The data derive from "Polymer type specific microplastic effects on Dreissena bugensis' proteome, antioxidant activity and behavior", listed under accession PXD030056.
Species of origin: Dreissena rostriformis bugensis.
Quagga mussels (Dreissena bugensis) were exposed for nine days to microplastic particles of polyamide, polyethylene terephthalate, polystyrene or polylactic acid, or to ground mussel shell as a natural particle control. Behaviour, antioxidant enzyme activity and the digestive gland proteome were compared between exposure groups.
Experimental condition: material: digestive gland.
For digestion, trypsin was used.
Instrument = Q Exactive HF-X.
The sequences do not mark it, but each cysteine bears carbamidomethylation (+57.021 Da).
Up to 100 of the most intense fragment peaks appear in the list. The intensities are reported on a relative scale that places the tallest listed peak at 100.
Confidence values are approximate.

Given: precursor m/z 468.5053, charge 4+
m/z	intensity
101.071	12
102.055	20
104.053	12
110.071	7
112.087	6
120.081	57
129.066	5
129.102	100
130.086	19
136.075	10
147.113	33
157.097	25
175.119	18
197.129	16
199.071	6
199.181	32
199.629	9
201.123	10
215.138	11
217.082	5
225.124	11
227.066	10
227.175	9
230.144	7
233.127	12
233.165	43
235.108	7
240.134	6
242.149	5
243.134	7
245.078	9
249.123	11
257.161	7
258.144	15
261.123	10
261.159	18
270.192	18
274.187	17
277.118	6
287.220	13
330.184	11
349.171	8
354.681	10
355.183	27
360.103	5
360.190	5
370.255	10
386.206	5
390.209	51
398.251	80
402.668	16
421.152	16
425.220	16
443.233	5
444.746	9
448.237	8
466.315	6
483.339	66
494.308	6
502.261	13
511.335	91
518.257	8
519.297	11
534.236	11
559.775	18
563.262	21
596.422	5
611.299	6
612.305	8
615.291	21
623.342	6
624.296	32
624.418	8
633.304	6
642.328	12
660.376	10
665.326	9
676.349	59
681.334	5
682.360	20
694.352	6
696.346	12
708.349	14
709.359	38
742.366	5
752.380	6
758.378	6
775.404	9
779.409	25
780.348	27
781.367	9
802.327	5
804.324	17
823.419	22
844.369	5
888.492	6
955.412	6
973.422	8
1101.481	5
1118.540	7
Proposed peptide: RIQLLEDDLDRTQQK [0.99]
Mods: none | Elemental formula: C78H135N25O28 | Precursor error: +0.7 ppm | Intensity explained: 40% | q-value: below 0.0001 | Residues the ladder does not order: R1-I2, R11-Q14
Fragment matches:
- immonium Q, 101.071
- immonium E, 102.055
- immonium R-NH3, 112.087
- y1-H2O, 129.102
- y1-NH3, 130.086
- y1, 147.113
- b3++, 199.629
- y2-H2O, 257.161
- y2-NH3, 258.144
- b2, 270.192
- EDD internal, 360.103
- a3, 370.255
- y3-NH3, 386.206
- b3, 398.251
- y7++, 444.746
- a4, 483.339
- b4-NH3, 494.308
- y8++, 502.261
- b4, 511.335
- y9++, 559.775
- a5, 596.422
- y10-H2O++, 615.291
- y10++, 624.296
- b5, 624.418
- y5, 660.376
- y6-NH3, 758.378
- y6, 775.404
- y7, 888.492
- y9, 1118.540